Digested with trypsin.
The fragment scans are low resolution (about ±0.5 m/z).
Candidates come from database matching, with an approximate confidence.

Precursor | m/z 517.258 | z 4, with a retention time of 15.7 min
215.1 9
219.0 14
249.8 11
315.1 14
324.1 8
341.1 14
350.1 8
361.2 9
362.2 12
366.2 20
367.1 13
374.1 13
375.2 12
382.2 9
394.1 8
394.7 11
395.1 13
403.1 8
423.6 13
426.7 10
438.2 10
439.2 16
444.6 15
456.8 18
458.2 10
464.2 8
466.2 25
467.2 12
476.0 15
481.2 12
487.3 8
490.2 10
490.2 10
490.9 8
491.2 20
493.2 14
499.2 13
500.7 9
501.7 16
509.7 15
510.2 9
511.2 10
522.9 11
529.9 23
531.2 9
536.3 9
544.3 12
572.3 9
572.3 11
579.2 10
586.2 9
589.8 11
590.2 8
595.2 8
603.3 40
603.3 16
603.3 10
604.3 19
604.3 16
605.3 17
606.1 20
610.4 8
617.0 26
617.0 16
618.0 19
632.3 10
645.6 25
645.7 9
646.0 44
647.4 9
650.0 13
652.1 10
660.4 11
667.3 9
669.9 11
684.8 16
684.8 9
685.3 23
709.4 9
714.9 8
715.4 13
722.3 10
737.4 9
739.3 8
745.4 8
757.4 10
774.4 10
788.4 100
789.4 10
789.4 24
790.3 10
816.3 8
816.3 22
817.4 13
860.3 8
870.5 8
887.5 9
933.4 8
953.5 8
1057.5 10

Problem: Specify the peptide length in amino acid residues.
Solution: 20 amino acid residues.

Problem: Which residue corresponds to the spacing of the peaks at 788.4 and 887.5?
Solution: The match is valine (V): gap 99.1, residue mass 99.1.

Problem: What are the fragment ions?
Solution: 361.2 (y3 +GER), 603.3 (y5 +LE), 788.4 (y7 +GK), 887.5 (y8 +V), 544.3 (y10 2+ +TV), 684.8 (y13 2+ +HSG), 646.0 (y19 3+), 219.0 (b2 +MS), 350.1 (b7 2+), 590.2 (b12 2+), 394.1 (b12 3+), 490.2 (y4 or b10 2+), 789.4 (y7 13C)

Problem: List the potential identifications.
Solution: MSGGDHLHSGTVVGKLEGER (0.99)

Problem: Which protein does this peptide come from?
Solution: Ribulose bisphosphate carboxylase large chain (rbcL, P00878), residues 320 to 339.

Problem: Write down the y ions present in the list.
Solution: y3, y5, y7, y8, y10, y13 and y19.

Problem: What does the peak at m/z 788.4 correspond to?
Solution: Peak m/z 788.4 -> y7: the last 7 residues (GKLEGER), charge 1+.

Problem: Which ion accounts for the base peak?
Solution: That's y7 at m/z 788.4, in other words the last 7 residues (GKLEGER), charge 1+.